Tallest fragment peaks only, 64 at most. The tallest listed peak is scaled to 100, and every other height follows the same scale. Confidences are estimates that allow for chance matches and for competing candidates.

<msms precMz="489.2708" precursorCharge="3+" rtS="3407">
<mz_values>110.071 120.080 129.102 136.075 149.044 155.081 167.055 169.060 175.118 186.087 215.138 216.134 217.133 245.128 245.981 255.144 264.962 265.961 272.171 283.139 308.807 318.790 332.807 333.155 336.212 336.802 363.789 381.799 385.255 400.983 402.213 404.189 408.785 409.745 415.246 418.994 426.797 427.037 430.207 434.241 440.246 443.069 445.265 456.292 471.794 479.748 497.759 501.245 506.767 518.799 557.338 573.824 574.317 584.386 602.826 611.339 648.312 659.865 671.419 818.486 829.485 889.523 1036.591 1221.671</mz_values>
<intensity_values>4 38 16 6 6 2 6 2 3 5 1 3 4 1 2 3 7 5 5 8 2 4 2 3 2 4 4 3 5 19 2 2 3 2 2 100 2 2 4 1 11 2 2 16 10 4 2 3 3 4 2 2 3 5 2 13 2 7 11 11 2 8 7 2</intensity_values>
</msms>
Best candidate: FPGQFAFSKALPR
Assignment confidence: 0.99
Modified residues: none
Molecular formula: C71H104N18O16
Cleavages seen: 11 of 12
Protein: Retinoic acid receptor responder protein 2 (RARRES2, Q99969)
Protein's organism: Homo sapiens
Precursor neutral mass: 1464.791 Da
Interpreted peaks: {"120.080": "F immonium", "175.118": "y1", "217.133": "a2", "245.128": "b2", "255.144": "y2-NH3", "272.171": "y2", "283.139": "internal-PGQ", "333.155": "internal-GQF", "336.212": "y6^2", "385.255": "y3", "402.213": "a4", "404.189": "internal-GQFA", "409.745": "y7^2", "430.207": "b4", "434.241": "internal-AFSK", "440.246": "y12^3", "445.265": "y8^2", "456.292": "y4", "501.245": "internal-PGQFA", "518.799": "y9^2", "573.824": "y10-H2O^2", "574.317": "y10-NH3^2", "584.386": "y5", "602.826": "y11-NH3^2", "611.339": "y11^2", "648.312": "b6", "659.865": "y12^2", "671.419": "y6", "818.486": "y7", "889.523": "y8", "1036.591": "y9", "1221.671": "y11"}

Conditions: The sample under study is from Homo sapiens. Sample conditions: material: tumor tissue; clinical group: clear cell renal cell carcinoma; extract: HLA class II peptides (Tü39 and L243 immunoprecipitation). The analysis was done without digesting the sample with a protease. Acquisition: HCD on LTQ Orbitrap.